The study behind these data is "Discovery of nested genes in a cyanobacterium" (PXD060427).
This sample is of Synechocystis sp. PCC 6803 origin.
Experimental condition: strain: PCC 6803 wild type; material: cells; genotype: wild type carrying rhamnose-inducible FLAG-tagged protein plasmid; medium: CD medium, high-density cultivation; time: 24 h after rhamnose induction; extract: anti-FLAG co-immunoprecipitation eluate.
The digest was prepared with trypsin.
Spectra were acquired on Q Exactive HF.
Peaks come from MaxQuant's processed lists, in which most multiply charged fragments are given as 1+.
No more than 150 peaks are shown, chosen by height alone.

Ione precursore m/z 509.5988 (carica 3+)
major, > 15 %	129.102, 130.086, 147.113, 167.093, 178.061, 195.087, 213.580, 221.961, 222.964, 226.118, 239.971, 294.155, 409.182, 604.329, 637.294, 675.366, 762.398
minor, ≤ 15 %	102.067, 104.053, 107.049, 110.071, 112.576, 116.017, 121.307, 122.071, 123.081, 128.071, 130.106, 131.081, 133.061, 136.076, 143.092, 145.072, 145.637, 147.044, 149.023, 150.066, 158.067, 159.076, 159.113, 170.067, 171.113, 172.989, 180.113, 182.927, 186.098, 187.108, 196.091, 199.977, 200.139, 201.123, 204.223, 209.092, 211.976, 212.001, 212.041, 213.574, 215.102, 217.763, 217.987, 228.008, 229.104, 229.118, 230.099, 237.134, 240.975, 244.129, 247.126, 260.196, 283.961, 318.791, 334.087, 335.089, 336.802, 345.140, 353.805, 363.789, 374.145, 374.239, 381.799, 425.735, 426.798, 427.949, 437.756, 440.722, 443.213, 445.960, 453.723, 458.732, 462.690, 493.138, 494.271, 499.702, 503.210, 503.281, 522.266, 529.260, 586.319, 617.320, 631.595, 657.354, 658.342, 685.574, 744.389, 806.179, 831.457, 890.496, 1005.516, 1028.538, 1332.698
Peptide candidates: {"GHVDIDKSATENLK": "very high"}
Mods: none; Calculated mass: 1525.7736 Da; Backbone bonds with an ion: 12 of 13; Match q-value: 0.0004; Protein: D-fructose 1,6-bisphosphatase class 2/sedoheptulose 1,7-bisphosphatase (slr2094, P73922); Residues: 143-156; Organism: Synechocystis sp.
Explained peaks:
- 110.071: imm. H
- 129.102: y_1-H2O
- 130.086: y_1-NH3
- 130.106: y_1-H2O M+1
- 131.081: internal SA-CO
- 147.113: y_1
- 159.076: internal SA
- 167.093: a_2
- 187.108: internal VD-CO
- 195.087: b_2
- 196.091: b_2 M+1
- 201.123: internal DI-CO
- 215.102: internal VD
- 229.118: internal DI
- 237.134: internal HV
- 244.129: internal DK
- 260.196: y_2
- 294.155: b_3
- 345.140: internal TEN
- 374.239: y_3
- 409.182: b_4
- 443.213: internal VDID
- 453.723: b_9-NH3(2+)
- 494.271: a_5
- 503.281: y_4
- 522.266: b_5
- 586.319: y_5-H2O
- 604.329: y_5
- 617.320: y_11(2+)
- 637.294: b_6
- 657.354: y_6-H2O
- 658.342: y_6-NH3
- 675.366: y_6
- 744.389: y_7-H2O
- 762.398: y_7
- 890.496: y_8
- 1005.516: y_9
- 1332.698: y_12